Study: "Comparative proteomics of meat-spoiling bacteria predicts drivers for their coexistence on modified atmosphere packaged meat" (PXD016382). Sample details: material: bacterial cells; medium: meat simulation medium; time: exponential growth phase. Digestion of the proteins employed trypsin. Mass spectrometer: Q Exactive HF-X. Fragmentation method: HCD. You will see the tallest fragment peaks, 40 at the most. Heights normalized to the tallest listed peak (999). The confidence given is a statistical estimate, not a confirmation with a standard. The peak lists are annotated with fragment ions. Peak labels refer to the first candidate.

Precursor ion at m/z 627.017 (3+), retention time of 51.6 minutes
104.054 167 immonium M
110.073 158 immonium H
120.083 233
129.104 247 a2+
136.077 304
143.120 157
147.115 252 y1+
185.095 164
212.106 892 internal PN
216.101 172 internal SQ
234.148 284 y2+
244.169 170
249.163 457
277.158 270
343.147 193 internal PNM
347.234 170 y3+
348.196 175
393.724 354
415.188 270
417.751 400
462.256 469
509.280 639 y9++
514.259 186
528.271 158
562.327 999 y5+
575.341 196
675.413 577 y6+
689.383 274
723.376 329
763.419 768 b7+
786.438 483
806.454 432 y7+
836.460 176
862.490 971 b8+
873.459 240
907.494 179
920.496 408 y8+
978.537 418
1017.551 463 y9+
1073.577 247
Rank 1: VGIIHENVPNMISQISK (very strong)
PTMs: none | Theoretical neutral mass: 1878.0033 Da | Order taken from the database: V1-N7, S13-Q14
Probable second peptide in the scan: LYAALGFESVGK, charge 2, m/z 627.85; its peaks: b2+ 277.158, b3+ 348.196, y7+ 723.376, y8+ 836.460, y9+ 907.494, y10+ 978.537